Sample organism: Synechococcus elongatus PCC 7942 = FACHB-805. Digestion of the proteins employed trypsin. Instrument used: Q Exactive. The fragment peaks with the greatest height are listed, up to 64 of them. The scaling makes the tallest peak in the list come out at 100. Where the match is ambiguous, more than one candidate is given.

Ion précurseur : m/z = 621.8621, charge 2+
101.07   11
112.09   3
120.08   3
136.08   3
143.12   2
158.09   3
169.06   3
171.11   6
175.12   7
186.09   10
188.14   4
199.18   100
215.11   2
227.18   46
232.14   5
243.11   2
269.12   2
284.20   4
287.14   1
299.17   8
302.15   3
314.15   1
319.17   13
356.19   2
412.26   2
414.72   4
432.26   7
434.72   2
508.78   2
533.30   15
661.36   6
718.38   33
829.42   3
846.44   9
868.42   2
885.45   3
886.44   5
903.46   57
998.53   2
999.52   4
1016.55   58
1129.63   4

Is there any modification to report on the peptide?
None to report.

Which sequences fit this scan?
IILGQGQTLSGR [firm]

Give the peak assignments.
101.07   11 Imm-Q
112.09   3 Imm-R-NH3
120.08   3 ?
136.08   3 ?
143.12   2 internal LG-CO
158.09   3 y(1)-NH3
169.06   3 ?
171.11   6 internal LG
175.12   7 y(1)
186.09   10 internal GQ
188.14   4 ?
199.18   100 a(2)
215.11   2 y(2)-NH3
227.18   46 b(2)
232.14   5 y(2)
243.11   2 internal GQG
269.12   2 internal GQT-H2O
284.20   4 internal ILG
287.14   1 internal GQT
299.17   8 internal LGQ
302.15   3 y(3)-NH3
314.15   1 internal QGQ
319.17   13 y(3)
356.19   2 internal LGQG
412.26   2 internal ILGQ
414.72   4 y(8)-H2O^2+
432.26   7 y(4)
434.72   2 ?
508.78   2 y(10)^2+
533.30   15 y(5)
661.36   6 y(6)
718.38   33 y(7)
829.42   3 y(8)-NH3
846.44   9 y(8)
868.42   2 ?
885.45   3 y(9)-H2O
886.44   5 y(9)-NH3
903.46   57 y(9)
998.53   2 y(10)-H2O
999.52   4 y(10)-NH3
1016.55   58 y(10)
1129.63   4 y(11)

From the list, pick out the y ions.
y1, y2, y3, y4, y5, y6, y7, y8, y9, y10 and y11.

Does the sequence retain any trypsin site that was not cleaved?
No missed cleavages.